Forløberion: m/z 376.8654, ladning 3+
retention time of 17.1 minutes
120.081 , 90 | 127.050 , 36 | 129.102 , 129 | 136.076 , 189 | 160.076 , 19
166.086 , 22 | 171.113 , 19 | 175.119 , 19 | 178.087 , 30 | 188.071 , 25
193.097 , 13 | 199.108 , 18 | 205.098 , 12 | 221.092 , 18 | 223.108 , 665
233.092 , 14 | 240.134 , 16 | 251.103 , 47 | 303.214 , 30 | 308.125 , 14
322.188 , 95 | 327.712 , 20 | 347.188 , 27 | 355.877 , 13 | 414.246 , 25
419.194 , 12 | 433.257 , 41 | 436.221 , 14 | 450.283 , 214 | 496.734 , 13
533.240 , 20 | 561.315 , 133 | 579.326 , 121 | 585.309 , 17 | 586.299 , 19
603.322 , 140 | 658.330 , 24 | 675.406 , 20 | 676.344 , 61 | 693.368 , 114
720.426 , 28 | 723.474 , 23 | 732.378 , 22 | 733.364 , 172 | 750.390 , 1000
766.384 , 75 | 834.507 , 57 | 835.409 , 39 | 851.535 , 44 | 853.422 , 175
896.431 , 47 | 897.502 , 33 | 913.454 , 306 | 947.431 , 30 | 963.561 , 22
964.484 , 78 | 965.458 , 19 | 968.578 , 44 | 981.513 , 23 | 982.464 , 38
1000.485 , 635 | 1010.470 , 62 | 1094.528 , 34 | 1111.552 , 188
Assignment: KSYGNEKRF
Estimated confidence: firm, 99%
Mods: none; Matched intensity: 72%; Bonds covered: 8 of 8; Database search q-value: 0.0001; Observed mass: 1127.574 Da; Order taken from the database: none
Fragment assignments: 120.081 = Imm-F, 136.076 = Imm-Y, 166.086 = y1, 193.097 = internal YG-CO, 199.108 = b2-NH3, 221.092 = internal YG, 223.108 = internal SY-CO, 233.092 = internal SY-H2O, 251.103 = internal SY, 308.125 = internal SYG, 322.188 = y2, 347.188 = y5++, 414.246 = internal EKR, 419.194 = b4-NH3, 433.257 = y3-NH3, 436.221 = b4, 450.283 = y3, 533.240 = b5-NH3, 561.315 = y4-H2O, 579.326 = y4, 676.344 = y5-NH3, 693.368 = y5, 732.378 = y6-H2O, 733.364 = y6-NH3, 750.390 = y6, 896.431 = y7-NH3, 913.454 = y7, 1000.485 = y8

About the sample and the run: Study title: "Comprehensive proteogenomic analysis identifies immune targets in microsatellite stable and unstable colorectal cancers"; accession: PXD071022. Biological source: Homo sapiens. The sample: material: primary tumor tissue (colon); clinical group: colorectal adenocarcinoma; extract: HLA class I peptides (W6/32 immunoprecipitation). The analysis was done without digesting the sample with a protease. MS used: Orbitrap Ascend.